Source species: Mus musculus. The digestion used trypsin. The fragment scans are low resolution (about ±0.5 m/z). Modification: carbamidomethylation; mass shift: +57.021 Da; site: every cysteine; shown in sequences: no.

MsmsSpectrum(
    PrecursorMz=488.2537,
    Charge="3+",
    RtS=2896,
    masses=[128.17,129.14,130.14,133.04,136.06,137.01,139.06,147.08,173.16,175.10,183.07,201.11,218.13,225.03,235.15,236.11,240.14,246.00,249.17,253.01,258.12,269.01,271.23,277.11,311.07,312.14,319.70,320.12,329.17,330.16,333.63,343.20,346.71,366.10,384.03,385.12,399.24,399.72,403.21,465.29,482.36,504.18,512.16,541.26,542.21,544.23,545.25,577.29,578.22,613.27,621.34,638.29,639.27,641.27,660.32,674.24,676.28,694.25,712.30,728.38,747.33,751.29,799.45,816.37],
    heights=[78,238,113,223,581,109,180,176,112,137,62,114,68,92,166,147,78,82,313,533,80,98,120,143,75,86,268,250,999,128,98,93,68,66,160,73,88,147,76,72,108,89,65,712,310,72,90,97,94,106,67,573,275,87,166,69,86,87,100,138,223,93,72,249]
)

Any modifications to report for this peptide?
The answer is no.

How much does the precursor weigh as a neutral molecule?
1461.739 Da, the result of (m/z minus 1.00728) times 3.

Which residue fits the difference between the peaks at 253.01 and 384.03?
The step is 131.02; methionine (M) has residue mass 131.04 and matches it.

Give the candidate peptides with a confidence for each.
1) DHMKTVLPPDGPR	99%

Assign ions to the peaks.
* 175.10 = y1
* 225.03 = a2
* 253.01 = b2
* 271.23 = y5(2+)
* 312.14 = y3-NH3
* 319.70 = y6(2+)
* 329.17 = y3
* 366.10 = b3-H2O
* 384.03 = b3
* 482.36 = precursor-H2O(3+)
* 512.16 = b4
* 541.26 = y5
* 542.21 = y5 iso1
* 613.27 = b5
* 621.34 = y6-NH3
* 638.29 = y6
* 639.27 = y6 iso1
* 674.24 = y12(2+)
* 712.30 = b6
* 751.29 = y7

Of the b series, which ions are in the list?
b2, b3, b4, b5 and b6.

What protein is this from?
Serotransferrin (Tf, Q921I1), residues 43 to 55 (shared; other genes: 1).

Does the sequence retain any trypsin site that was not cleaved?
1: after K4.

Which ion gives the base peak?
m/z 329.17 = y3; the last 3 residues (GPR), charge 1+.